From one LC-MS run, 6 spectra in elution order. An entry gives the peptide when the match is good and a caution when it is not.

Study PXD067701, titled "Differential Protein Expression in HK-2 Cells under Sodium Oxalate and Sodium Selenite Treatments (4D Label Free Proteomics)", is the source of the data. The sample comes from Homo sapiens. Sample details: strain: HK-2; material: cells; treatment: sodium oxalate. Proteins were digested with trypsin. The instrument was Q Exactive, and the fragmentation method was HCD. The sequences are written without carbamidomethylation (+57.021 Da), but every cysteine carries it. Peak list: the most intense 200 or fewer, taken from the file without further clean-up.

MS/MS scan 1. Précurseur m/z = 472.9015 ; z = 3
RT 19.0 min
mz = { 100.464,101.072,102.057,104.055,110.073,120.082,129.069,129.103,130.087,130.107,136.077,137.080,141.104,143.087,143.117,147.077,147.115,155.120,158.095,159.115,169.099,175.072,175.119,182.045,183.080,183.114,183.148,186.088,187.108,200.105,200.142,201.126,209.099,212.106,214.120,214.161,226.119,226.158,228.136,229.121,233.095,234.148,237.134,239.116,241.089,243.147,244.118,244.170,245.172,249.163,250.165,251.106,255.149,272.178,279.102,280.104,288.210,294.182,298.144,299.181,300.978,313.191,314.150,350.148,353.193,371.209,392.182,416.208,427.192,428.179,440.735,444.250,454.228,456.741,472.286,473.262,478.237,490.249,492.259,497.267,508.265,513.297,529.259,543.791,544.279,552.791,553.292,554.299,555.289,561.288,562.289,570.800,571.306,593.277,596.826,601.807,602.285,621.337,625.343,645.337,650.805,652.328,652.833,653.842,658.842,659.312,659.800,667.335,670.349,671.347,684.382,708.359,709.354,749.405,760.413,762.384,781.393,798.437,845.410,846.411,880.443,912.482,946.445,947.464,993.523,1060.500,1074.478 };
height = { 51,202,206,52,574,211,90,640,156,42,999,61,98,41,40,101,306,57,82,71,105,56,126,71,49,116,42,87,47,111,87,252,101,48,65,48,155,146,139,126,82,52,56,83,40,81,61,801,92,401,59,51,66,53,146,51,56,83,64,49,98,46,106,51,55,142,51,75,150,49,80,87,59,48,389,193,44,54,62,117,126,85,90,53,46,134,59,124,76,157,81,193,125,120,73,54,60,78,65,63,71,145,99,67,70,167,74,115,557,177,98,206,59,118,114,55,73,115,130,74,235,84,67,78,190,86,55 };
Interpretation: VNEQTHFASMPR
Estimated confidence: confident
Mass error: +14.9 ppm | Neutral mass: 1415.683 Da
Assignments: 110.073 H immonium, 120.082 F immonium, 102.057 E immonium, 708.359 y6, 101.072 Q immonium, 659.312 y11^2+, 561.288 y5, 845.410 y7, 175.119 y1, 593.277 y10-H2O^2+, 529.259 y9-NH3^2+, 158.095 y1-NH3, 562.289 y5 isotope, 846.411 y7 isotope, 650.805 y11-NH3^2+, 946.445 y8, 255.149 y2-NH3, 214.120 b2, 602.285 y10^2+, 490.249 y4, 272.178 y2, 104.055 M immonium

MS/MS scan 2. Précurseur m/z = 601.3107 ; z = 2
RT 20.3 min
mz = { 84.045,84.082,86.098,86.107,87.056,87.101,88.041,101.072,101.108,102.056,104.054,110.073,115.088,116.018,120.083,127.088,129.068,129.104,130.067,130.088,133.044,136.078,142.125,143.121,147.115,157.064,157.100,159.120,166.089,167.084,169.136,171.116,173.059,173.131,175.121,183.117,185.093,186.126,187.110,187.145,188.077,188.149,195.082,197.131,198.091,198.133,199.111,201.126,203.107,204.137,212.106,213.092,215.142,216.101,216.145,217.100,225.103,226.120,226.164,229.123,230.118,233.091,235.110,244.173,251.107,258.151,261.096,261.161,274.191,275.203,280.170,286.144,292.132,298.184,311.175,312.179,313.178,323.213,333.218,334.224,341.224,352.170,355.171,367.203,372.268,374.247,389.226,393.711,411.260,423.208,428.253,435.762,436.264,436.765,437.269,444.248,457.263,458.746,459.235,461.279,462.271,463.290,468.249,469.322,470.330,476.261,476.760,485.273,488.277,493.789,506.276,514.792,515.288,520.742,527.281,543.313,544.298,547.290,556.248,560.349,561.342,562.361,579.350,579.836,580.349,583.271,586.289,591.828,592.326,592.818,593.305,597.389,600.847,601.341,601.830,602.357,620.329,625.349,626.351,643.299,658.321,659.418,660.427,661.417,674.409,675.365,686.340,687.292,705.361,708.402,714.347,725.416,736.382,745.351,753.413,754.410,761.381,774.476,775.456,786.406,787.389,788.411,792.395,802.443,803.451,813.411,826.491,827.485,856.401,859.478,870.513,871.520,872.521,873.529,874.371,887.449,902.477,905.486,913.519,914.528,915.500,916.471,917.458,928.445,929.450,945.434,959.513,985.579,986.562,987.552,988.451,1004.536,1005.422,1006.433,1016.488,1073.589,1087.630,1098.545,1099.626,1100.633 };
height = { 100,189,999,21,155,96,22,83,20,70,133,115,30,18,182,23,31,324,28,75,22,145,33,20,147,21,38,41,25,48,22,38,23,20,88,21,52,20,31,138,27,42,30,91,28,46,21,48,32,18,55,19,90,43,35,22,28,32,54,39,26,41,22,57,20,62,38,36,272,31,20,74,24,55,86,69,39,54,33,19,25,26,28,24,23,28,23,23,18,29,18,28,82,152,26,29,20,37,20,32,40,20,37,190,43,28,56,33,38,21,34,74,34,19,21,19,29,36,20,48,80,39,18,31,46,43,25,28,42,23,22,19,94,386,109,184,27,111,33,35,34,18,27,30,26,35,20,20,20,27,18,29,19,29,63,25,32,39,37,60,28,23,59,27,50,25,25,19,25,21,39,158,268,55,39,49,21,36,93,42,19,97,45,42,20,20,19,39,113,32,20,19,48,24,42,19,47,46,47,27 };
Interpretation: DGIYQHVDVR
Estimated confidence: leaning
Neutral mass: 1200.607 Da
Assignments: 86.098 L/I immonium, 274.191 y2, 136.078 Y immonium, 110.073 H immonium, 625.349 y5, 84.045 Q-NH3 immonium, 916.471 y7, 87.101 L/I immonium isotope, 175.121 y1, 101.072 Q immonium, 286.144 b3, 753.413 y6, 258.151 a3, 458.746 y7^2+, 506.276 y8-H2O^2+, 626.351 y5 isotope, 813.411 b7, 754.410 y6 isotope, 173.059 b2, 389.226 y3, 88.041 a1, 736.382 y6-NH3

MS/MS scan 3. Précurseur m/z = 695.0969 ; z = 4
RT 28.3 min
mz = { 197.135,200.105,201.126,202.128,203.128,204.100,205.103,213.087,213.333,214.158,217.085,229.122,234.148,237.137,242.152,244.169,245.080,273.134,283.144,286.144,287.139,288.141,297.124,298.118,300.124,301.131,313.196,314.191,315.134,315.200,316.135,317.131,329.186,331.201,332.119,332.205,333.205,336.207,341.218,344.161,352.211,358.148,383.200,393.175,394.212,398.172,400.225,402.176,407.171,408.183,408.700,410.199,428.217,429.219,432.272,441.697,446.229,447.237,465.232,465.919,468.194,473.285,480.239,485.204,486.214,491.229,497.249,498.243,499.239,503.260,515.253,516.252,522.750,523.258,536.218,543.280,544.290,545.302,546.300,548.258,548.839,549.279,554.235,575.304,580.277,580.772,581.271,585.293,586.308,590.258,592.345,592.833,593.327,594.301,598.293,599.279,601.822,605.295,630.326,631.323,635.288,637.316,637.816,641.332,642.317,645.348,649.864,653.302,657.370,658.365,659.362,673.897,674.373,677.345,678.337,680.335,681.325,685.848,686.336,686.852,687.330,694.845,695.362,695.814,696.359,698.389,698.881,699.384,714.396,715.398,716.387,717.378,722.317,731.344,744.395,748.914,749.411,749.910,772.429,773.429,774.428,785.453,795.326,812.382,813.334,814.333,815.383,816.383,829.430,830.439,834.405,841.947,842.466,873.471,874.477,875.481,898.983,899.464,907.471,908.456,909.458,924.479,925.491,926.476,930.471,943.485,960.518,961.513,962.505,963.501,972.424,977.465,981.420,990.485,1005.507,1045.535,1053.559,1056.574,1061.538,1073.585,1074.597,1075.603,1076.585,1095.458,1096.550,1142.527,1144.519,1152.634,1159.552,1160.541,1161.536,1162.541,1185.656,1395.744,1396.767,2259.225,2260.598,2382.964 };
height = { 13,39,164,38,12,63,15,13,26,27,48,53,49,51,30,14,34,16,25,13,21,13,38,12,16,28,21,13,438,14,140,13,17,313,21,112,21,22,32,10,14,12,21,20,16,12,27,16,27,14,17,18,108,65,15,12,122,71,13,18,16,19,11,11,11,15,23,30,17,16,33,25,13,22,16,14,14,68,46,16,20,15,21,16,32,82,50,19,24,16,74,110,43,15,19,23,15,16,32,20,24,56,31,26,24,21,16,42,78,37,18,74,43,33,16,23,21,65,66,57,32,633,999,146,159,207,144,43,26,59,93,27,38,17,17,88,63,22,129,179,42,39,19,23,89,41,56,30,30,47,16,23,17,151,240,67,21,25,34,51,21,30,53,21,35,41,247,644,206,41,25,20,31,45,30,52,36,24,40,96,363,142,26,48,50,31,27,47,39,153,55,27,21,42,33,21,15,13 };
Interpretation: ETHGEVCPANWTPDSPTIKPSPAASK
Estimated confidence: fairly confident
Mass error: +16.5 ppm | Neutral mass: 2776.358 Da
Assignments: 698.389 y14^2+, 813.334 b7, 748.914 y15^2+, 657.370 y7, 592.345 y12^2+, 749.411 y15^2+ isotope, 925.491 y18-H2O^2+, 237.137 y5^2+, 234.148 y2, 1095.458 b10, 653.302 b6, 1395.744 y14, 814.333 b7 isotope, 785.453 y8, 981.420 b9, 1144.519 b21-NH3^2+, 407.171 b7^2+, 641.332 y13-NH3^2+, 635.288 b6-H2O, 841.947 y16^2+, 749.910 y15^2+ 2nd isotope, 554.235 b5, 898.983 y17^2+, 548.839 y11^2+, 473.285 y5, 795.326 b7-H2O, 465.919 y14^3+, 329.186 y7^2+, 536.218 b5-H2O, 649.864 y13^2+, 543.280 y6-NH3, 213.087 b2-H2O

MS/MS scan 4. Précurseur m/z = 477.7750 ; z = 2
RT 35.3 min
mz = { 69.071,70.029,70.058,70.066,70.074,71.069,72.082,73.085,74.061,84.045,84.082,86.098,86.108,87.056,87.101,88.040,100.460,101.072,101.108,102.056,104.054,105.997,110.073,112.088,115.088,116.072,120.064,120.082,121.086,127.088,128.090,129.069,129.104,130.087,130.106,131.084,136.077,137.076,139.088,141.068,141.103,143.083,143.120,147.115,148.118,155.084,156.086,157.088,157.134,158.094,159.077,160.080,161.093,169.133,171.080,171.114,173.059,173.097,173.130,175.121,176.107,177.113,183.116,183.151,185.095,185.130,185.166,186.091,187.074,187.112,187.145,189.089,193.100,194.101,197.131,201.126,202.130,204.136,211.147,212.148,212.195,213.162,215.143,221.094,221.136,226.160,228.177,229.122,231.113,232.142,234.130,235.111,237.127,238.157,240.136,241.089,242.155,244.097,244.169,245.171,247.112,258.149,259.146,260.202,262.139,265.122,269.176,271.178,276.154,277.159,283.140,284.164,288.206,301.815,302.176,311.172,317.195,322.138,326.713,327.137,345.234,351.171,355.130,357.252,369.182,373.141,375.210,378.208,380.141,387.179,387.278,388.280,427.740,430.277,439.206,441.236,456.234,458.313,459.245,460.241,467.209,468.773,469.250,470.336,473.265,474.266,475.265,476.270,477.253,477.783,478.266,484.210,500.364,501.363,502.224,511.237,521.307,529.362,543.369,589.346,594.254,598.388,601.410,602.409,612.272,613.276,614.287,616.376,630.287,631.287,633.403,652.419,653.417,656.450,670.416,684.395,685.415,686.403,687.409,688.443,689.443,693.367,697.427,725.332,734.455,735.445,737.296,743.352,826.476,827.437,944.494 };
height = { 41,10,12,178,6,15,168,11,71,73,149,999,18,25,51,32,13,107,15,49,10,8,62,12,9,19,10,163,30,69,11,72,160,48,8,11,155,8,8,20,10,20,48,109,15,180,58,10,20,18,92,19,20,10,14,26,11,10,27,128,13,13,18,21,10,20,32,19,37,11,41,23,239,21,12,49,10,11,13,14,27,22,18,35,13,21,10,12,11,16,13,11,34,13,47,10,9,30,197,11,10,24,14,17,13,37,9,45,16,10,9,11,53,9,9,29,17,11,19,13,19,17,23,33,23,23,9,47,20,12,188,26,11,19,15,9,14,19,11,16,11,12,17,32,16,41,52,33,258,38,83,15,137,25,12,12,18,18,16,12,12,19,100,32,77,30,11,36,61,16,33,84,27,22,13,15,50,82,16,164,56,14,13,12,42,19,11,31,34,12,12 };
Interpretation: GYTYILPK
Estimated confidence: fairly confident
Mass error: +13.8 ppm | Neutral mass: 953.535 Da
Assignments: 86.098 L/I immonium, 193.100 a2, 244.169 y2, 70.066 P immonium, 129.104 y1-H2O, 136.077 Y immonium, 84.082 K-NH3 immonium, 147.115 y1, 74.061 T immonium, 87.101 L/I immonium isotope, 130.087 y1-NH3, 378.208 internal TYI, 734.455 y6, 616.376 y5-NH3, 221.094 b2, 357.252 y3, 633.403 y5, 470.336 y4, 194.101 a2 isotope, 469.250 precursor-NH3^2+, 101.108 K immonium, 71.069 P immonium isotope, 148.118 y1 isotope, 693.367 b6-H2O, 468.773 precursor-H2O^2+, 322.138 b3, 245.171 y2 isotope, 130.106 y1-H2O isotope

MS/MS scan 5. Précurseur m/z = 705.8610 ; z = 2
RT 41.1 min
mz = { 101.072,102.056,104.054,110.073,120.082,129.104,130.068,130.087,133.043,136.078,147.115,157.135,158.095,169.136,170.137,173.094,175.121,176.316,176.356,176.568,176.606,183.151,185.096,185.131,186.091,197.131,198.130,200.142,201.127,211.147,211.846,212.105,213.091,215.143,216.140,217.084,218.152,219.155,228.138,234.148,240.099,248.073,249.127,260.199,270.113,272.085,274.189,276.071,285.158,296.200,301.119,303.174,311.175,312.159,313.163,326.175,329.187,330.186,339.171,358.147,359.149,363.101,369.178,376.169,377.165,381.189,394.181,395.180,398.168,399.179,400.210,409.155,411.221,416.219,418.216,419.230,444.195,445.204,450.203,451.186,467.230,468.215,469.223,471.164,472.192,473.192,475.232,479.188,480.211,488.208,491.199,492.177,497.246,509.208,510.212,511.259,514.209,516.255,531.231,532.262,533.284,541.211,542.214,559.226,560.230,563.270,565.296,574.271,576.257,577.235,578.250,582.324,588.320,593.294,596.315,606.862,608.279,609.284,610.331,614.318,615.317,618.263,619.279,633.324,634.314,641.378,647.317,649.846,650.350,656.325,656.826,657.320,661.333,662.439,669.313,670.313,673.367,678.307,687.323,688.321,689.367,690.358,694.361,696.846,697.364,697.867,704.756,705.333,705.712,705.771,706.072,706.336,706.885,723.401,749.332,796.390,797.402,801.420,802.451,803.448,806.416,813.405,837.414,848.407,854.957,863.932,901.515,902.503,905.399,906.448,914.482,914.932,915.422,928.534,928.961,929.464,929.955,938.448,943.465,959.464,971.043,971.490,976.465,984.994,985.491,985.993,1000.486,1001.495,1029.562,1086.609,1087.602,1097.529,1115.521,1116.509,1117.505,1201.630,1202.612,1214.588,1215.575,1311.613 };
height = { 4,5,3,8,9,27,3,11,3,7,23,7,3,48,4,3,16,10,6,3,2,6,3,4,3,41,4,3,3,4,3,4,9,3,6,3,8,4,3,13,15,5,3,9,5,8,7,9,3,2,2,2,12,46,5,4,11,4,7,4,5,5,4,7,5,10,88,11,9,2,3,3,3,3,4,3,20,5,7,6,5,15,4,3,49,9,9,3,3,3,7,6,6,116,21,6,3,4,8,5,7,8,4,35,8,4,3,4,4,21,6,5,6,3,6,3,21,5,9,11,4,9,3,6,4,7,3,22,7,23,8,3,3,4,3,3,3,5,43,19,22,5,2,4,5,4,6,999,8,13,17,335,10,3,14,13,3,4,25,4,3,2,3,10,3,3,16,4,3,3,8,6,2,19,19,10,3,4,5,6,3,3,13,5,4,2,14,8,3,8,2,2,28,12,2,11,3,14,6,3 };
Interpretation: VPVDGFYTEEVR
Estimated confidence: confident
Mass error: +17.5 ppm | Neutral mass: 1409.707 Da
Assignments: 169.136 a2, 197.131 b2, 1115.521 y9, 656.325 y11^2+, 175.121 y1, 1214.588 y10, 1000.486 y8, 796.390 y6, 120.082 F immonium, 656.826 y11^2+ isotope, 1001.495 y8 isotope, 274.189 y2, 136.078 Y immonium, 633.324 y5, 102.056 E immonium, 943.465 y7, 696.846 precursor-H2O^2+, 170.137 a2 isotope, 411.221 b4, 1311.613 y11, 647.317 y11-H2O^2+, 158.095 y1-NH3, 296.200 b3

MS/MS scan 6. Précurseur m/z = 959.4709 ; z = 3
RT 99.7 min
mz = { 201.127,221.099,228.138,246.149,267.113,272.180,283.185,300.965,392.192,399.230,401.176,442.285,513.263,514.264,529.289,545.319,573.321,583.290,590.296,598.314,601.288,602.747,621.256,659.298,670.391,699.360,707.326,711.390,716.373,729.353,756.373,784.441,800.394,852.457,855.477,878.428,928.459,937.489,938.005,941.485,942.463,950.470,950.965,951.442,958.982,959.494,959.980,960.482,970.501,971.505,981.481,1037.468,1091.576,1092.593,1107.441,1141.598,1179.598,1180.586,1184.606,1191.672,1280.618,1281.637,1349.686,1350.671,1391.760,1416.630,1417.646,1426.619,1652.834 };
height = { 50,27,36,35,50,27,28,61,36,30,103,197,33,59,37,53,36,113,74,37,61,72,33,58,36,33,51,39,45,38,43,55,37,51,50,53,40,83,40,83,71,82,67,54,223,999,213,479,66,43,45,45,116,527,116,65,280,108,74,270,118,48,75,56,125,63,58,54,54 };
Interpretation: GSGDPSSSSSSGNPLVYLDVDANGK[+43.0058]PLGR
Estimated confidence: tentative
Neutral mass: 2875.391 Da
Assignments: 1179.598 y23-H2O^2+, 442.285 y4, 1280.618 y25^2+, 1184.606 y11, 970.501 y9, 1416.630 b16, 1417.646 b16 isotope, 784.441 y7, 855.477 y8, 971.505 y9 isotope, 670.391 y6